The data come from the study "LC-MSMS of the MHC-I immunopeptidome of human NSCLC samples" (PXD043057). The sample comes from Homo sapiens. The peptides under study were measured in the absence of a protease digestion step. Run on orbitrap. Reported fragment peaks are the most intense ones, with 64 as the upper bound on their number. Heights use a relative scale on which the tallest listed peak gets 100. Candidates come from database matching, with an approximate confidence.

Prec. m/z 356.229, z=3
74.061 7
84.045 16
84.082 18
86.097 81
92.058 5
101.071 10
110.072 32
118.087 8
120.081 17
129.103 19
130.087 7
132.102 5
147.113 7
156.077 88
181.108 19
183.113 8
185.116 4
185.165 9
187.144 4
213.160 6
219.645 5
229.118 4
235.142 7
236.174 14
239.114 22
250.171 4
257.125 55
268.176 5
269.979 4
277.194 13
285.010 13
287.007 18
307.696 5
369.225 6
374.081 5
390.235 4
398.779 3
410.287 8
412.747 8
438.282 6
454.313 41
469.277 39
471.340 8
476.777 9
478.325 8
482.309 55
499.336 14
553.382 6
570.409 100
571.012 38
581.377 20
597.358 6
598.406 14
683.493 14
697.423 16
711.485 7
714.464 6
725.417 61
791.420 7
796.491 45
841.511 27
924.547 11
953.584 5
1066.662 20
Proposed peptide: KRTLVLVTH - very strong
Modified residues: none
Molecular formula: C48H87N15O12
Theoretical neutral mass: 1065.6659 Da
Intensity explained: 52%
Bonds covered: 5 of 8
Source protein: ATP-binding cassette sub-family C member 9 (ABCC9, O60706)
Neutral mass: 1065.665 Da
Matched peaks:
74.061 7 imm(T)
84.045 16 ?
84.082 18 imm(K-NH3)
86.097 81 imm(L/I)
92.058 5 ?
101.071 10 ?
110.072 32 imm(H)
118.087 8 ?
120.081 17 ?
129.103 19 ?
130.087 7 ?
132.102 5 ?
147.113 7 ?
156.077 88 y(1)+
181.108 19 ?
183.113 8 ?
185.116 4 b(3)-NH3++
185.165 9 ?
187.144 4 ?
213.160 6 ?
219.645 5 ?
229.118 4 ?
235.142 7 y(4)++
236.174 14 ?
239.114 22 y(2)-H2O+
250.171 4 b(4)++
257.125 55 y(2)+
268.176 5 b(2)-NH3+
269.979 4 ?
277.194 13 ?
285.010 13 ?
287.007 18 ?
307.696 5 ?
369.225 6 b(3)-NH3+
374.081 5 ?
390.235 4 ?
398.779 3 ?
410.287 8 ?
412.747 8 ?
438.282 6 ?
454.313 41 ?
469.277 39 y(4)+
471.340 8 a(4)+
476.777 9 ?
478.325 8 ?
482.309 55 b(4)-NH3+
499.336 14 b(4)+
553.382 6 ?
570.409 100 a(5)+
571.012 38 ?
581.377 20 b(5)-NH3+
597.358 6 ?
598.406 14 b(5)+
683.493 14 a(6)+
697.423 16 ?
711.485 7 b(6)+
714.464 6 ?
725.417 61 ?
791.420 7 ?
796.491 45 ?
841.511 27 ?
924.547 11 ?
953.584 5 ?
1066.662 20 ?